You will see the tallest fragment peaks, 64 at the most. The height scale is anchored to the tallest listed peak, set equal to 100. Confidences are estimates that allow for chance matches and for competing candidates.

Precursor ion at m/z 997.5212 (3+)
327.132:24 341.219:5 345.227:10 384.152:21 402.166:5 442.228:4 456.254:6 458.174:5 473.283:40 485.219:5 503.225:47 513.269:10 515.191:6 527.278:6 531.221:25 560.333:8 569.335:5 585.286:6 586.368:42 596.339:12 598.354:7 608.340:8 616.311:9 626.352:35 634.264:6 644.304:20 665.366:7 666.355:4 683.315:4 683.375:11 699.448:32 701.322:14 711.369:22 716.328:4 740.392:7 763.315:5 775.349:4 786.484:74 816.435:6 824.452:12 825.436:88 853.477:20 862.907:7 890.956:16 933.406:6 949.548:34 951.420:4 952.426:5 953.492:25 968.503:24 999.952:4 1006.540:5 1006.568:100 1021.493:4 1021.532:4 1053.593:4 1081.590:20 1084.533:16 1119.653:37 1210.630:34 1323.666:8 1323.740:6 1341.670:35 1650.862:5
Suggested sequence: TGVPSALGGLDIEMPGGDNFLGFSLVQ(deam)AVK (0.75); else TGVPSALGGLDIEMPGGDN(deam)FLGFSLVQAVK (0.05); else other (0.20)
Fragment ions under the best match:
internal PGGD: 327.13
internal LGGL: 341.22
b5: 442.23
b6: 513.27
y11-H2O^2: 596.34
a7: 598.35
b7-H2O: 608.34
b7: 626.35
b8-H2O: 665.37
b8: 683.38
y13-NH3^2: 711.37
b9: 740.39
y16-H2O^2: 816.44
y16^2: 825.44
b10: 853.48
y17^2: 890.96
y9: 949.55
b11: 968.50
a12: 1053.59
b12: 1081.59
b13: 1210.63
b14-H2O: 1323.67
y12: 1323.74
b14: 1341.67

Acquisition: Sampled organism(s): Adineta vaga. Sample conditions: material: whole animal soluble protein extract. The peptides result from digestion with trypsin. MS instrument: timsTOF Pro.